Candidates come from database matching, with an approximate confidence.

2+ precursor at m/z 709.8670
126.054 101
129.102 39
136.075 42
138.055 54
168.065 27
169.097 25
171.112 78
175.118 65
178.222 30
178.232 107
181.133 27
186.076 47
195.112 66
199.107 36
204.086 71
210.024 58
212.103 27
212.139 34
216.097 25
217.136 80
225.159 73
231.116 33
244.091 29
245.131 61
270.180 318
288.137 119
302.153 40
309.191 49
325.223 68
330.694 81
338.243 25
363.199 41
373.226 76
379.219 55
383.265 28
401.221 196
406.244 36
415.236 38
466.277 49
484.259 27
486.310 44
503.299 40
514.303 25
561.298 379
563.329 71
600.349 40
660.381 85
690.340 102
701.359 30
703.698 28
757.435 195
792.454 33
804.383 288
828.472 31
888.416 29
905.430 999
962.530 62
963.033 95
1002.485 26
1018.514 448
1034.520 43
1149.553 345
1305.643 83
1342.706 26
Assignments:
171.112	b2
175.118	y1
199.107	internal-PT
216.097	internal-TN
217.136	internal-MI-CO
231.116	internal-VM
244.091	internal-NE
245.131	internal-MI
270.180	b3
288.137	internal-GVM
363.199	y3
373.226	a4
401.221	b4
486.310	a5
514.303	b5
561.298	y5
690.340	y6
701.359	prec-NH3^2+
804.383	y7
905.430	y8
1018.514	y9
1149.553	y10
1305.643	y12
Best hit: IGVMITNEPTSTR
Match probability: 99%
Molecular formula: C59H103N17O21S; Mass error: -2.9 ppm; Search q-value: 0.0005

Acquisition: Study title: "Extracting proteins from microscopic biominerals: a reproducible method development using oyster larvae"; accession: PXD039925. This one is from Magallana hongkongensis. Recorded for this sample: material: larval shell; time: larva. Protein cleavage by trypsin. Acquired on Orbitrap Fusion Lumos with HCD.